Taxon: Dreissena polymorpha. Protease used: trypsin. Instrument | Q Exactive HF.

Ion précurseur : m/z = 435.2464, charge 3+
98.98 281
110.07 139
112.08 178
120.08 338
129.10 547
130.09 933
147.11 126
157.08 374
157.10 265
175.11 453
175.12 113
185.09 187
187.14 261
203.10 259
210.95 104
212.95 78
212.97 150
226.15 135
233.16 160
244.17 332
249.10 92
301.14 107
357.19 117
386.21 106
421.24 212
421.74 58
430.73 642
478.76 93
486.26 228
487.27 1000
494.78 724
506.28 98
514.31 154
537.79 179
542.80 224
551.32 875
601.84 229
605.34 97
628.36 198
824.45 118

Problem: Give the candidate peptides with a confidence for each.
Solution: TTLFGRNPNRK (very high)

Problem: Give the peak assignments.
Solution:
120.08 Imm-F
129.10 y1-H2O
130.09 y1-NH3
147.11 y1
175.11 a2
185.09 b2-H2O
203.10 b2
421.24 y7^2+
486.26 y8-NH3^2+
494.78 y8^2+
514.31 y4
542.80 y9-NH3^2+
551.32 y9^2+
601.84 y10^2+
824.45 y7-NH3

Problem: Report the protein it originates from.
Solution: V-type proton ATPase subunit E (DPMN_054015, A0A9D4HSQ5), residues 215 to 225.

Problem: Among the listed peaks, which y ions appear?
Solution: y1, y4, y7, y8, y9 and y10.